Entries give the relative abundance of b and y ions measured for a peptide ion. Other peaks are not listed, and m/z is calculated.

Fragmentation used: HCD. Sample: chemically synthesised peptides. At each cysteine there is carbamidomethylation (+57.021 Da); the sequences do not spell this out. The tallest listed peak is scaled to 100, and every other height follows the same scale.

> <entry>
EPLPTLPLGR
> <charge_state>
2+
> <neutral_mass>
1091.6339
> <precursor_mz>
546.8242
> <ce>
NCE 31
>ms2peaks
753.4617|100 "y7+", 442.2773|86 "y4+", 377.2345|47 "y7++", 175.1190|33 "y1+",
555.3613|27 "y5+", 656.4090|25 "y6+", 866.5458|15 "y8+", 227.1026|10 "b2+",
538.2871|8 "b5+", 340.1867|7 "b3+", 232.1404|5 "y2+", 345.2245|4 "y3+",
651.3712|4 "b6+", 861.5081|2 "b8+", 433.7766|2 "y8++", 482.3029|2 "y9++",
278.1843|1 "y5++", 963.5986|1 "y9+"
$$$$

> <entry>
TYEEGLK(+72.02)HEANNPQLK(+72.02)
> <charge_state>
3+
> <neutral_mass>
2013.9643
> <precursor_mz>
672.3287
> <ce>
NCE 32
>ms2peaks
875.9340|100 "y14++", 265.1183|100 "b2+", 746.8914|53 "y12++", 811.4127|48 "y13++",
110.0706|38 "y1++", 1122.5538|37 "y9+", 985.4949|26 "y8+", 394.1609|21 "b3+",
957.4656|17 "y15++", 785.4152|14 "y6+", 561.7805|12 "y9++", 219.1339|7 "y1+",
893.4251|6 "b7+", 447.2162|5 "b7++", 523.2035|4 "b4+", 718.3806|3 "y11++",
580.2249|2 "b5+", 1322.6699|1 "y10+", 557.3293|1 "y4+", 336.1898|1 "y5++"
$$$$

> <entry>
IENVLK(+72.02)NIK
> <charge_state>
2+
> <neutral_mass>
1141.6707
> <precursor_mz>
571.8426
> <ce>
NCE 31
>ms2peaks
900.5513|100 "y7+", 687.4399|90 "y5+", 243.1339|87 "b2+", 357.1768|71 "b3+",
574.3559|53 "y4+", 1029.5939|49 "y8+", 147.1128|35 "y1+", 374.2398|29 "y3+",
786.5084|29 "y6+", 456.2453|24 "b4+", 260.1969|8 "y2+", 569.3293|5 "b5+",
393.7578|3 "y6++", 450.7793|1 "y7++", 498.7899|1 "b8++"
$$$$

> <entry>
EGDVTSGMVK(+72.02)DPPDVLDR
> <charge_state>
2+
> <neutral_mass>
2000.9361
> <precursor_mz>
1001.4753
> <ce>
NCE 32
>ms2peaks
811.4308|100 "y7+", 1225.6423|19 "y10+", 1126.5739|16 "y9+", 926.4578|14 "y8+",
1500.7363|14 "y13+", 302.0983|14 "b3+", 777.3083|13 "b8+", 175.1190|13 "y1+",
1413.7042|7 "y12+", 908.4433|7 "y16++", 502.2984|6 "y4+", 1191.5198|6 "b11+",
1601.7839|6 "y14+", 589.2464|6 "b6+", 502.2144|5 "b5+", 617.3253|5 "y5+",
714.3781|4 "y6+", 403.2299|4 "y3+", 1076.4928|2 "b10+", 290.1459|2 "y2+",
1356.6827|1 "y11+", 693.3163|1 "b13++"
$$$$

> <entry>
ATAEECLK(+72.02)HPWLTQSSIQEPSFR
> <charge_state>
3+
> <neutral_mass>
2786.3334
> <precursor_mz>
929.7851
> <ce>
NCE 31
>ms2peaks
506.2722|100 "y4+", 173.0921|53 "b2+", 963.4894|50 "y8+", 1050.5215|49 "y9+",
763.3734|38 "y6+", 373.1718|34 "b4+", 1279.6277|33 "y11+", 1308.1316|33 "y21++",
635.3148|29 "y5+", 175.1190|24 "y1+", 1392.7118|19 "y12+", 1675.8439|19 "y14+",
1178.5801|16 "y10+", 838.4255|15 "y14++", 1007.0131|11 "y16++", 382.1903|10 "y6++",
502.2144|8 "b5+", 640.3175|8 "y11++", 876.4574|8 "y7+", 906.9550|7 "y15++",
1208.0917|7 "y19++", 322.1874|4 "y2+", 775.3291|4 "b7+", 1578.7911|2 "y13+",
1112.5040|1 "b9+", 754.8638|1 "b12++"
$$$$

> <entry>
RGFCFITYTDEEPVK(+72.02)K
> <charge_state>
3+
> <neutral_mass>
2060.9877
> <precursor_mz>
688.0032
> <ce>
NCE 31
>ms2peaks
543.3501|100 "y4+", 147.1128|55 "y1+", 347.2289|38 "y2+", 1017.5099|25 "y8+",
272.1787|22 "y4++", 672.3926|16 "y5+", 916.4622|16 "y7+", 801.4352|9 "y6+",
573.7737|9 "b9++", 1281.6208|7 "y10+", 441.7182|7 "b7++", 641.3141|7 "y10++",
1180.5732|7 "y9+", 446.2973|1 "y3+"
$$$$

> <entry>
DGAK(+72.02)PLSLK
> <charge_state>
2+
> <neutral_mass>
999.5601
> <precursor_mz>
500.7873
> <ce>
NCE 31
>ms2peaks
557.3657|100 "y5+", 147.1128|67 "y1+", 379.2445|29 "y6++", 173.0557|26 "b2+",
347.2289|23 "y3+", 260.1969|18 "y2+", 757.4818|17 "y6+", 244.0928|16 "b3+",
828.5189|11 "y7+", 444.2089|10 "b4+", 741.3777|9 "b7+", 414.7631|8 "y7++",
885.5404|7 "y8+", 271.1345|1 "b5++", 460.3130|1 "y4+"
$$$$

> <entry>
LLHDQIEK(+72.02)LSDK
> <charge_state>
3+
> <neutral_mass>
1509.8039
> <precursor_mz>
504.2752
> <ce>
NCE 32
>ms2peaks
662.3719|100 "y5+", 607.3198|60 "b5+", 349.1718|58 "y3+", 462.2558|57 "y4+",
791.4146|46 "y6+", 147.1128|38 "y1+", 262.1397|21 "y2+", 720.4039|19 "b6+",
849.4465|14 "b7+", 364.2343|14 "b3+", 479.2613|13 "b4+", 331.6896|11 "y5++",
304.1635|11 "b5++", 1049.5626|10 "b8+", 699.3672|6 "y11++", 642.8251|5 "y10++",
1147.5841|5 "y9+", 240.1343|4 "b4++", 904.4986|4 "y7+", 227.1754|4 "b2+",
1032.5571|4 "y8+", 231.6316|3 "y4++", 396.2109|2 "y6++", 1249.6787|2 "b10+",
525.2849|2 "b8++", 574.2957|2 "y9++", 625.3430|1 "b10++", 452.7529|1 "y7++",
175.0895|1 "y3++", 516.7822|1 "y8++"
$$$$

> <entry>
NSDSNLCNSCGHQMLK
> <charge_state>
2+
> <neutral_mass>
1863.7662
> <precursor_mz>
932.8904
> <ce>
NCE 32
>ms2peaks
147.1128|100 "y1+", 317.1092|62 "b3+", 202.0822|56 "b2+", 1234.5126|38 "y10+",
960.4390|36 "y8+", 519.2960|34 "y4+", 1347.5967|26 "y11+", 1074.4819|23 "y9+",
260.1969|21 "y2+", 791.2988|19 "b7+", 518.1841|10 "b5+", 631.2682|9 "b6+",
391.2374|9 "y3+", 404.1412|8 "b4+"
$$$$

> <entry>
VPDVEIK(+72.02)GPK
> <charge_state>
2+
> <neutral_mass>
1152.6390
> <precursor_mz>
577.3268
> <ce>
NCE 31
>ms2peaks
527.7926|100 "y9++", 147.1128|60 "y1+", 957.5251|41 "y8+", 1054.5779|18 "y9+",
312.1554|18 "b3+", 743.4298|17 "y6+", 301.1870|16 "y3+", 842.4982|15 "y7+",
501.3031|13 "y4+", 197.1284|11 "b2+", 614.3872|11 "y5+", 244.1656|7 "y2+",
479.2662|6 "y8++", 910.4880|5 "b8+", 372.2185|4 "y6++", 421.7527|2 "y7++",
853.4666|1 "b7+", 411.2238|1 "b4+"
$$$$

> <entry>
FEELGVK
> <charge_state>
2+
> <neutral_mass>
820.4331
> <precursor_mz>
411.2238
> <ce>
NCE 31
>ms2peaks
674.3719|100 "y6+", 545.3293|98 "y5+", 277.1183|45 "b2+", 147.1128|33 "y1+",
303.2027|33 "y3+", 416.2867|32 "y4+", 406.1609|10 "b3+", 246.1812|7 "y2+",
576.2664|3 "b5+", 519.2449|1 "b4+", 208.6470|1 "y4++", 675.3348|1 "b6+"
$$$$

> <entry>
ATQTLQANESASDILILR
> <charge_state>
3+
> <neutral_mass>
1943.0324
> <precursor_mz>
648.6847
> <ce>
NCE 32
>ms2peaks
175.1190|100 "y1+", 829.5142|86 "y7+", 514.3712|49 "y4+", 987.5833|42 "y9+",
401.2871|39 "y3+", 900.5513|38 "y8+", 1116.6259|25 "y10+", 742.4822|24 "y6+",
822.4518|24 "y15++", 173.0921|22 "b2+", 627.4552|21 "y5+", 515.2824|16 "b5+",
288.2030|14 "y2+", 714.3781|14 "b7+", 402.1983|10 "b4+", 957.4636|9 "b9+",
643.3409|9 "b6+", 314.2312|9 "y5++", 1230.6688|9 "y11+", 715.3859|9 "y13++",
886.4811|8 "y16++", 1044.4956|7 "b10+", 1429.7645|4 "y13+", 1317.5917|4 "b13+",
1301.7059|3 "y12+", 828.4210|2 "b8+"
$$$$

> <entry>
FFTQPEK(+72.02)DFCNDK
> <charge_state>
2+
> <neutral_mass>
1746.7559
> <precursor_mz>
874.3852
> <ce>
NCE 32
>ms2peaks
295.1441|100 "b2+", 396.1918|37 "b3+", 147.1128|22 "y1+", 376.1827|17 "y3+",
262.1397|10 "y2+", 524.2504|7 "b4+", 499.7160|1 "y7++", 950.4618|1 "b7+",
800.8510|1 "y12++", 686.7975|1 "b10++", 998.4247|1 "y7+"
$$$$

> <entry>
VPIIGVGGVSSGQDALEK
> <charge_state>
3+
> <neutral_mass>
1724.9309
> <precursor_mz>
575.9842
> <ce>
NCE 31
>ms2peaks
147.1128|100 "y1+", 693.4294|97 "b8+", 760.3835|85 "y7+", 934.4476|51 "y9+",
847.4156|48 "y8+", 575.3035|40 "y5+", 276.1554|37 "y2+", 197.1284|33 "b2+",
460.2766|31 "y4+", 480.3181|28 "b5+", 424.2114|28 "y8++", 389.2395|23 "y3+",
310.2125|23 "b3+", 636.4079|17 "b7+", 579.3865|17 "b6+", 792.4978|15 "b9+",
703.3621|13 "y6+", 423.2966|13 "b4+", 352.1847|10 "y6++", 467.7274|6 "y9++",
380.6954|4 "y7++", 574.2831|3 "y12++", 1266.6688|1 "b14+", 879.5298|1 "b10+",
652.3281|1 "y14++"
$$$$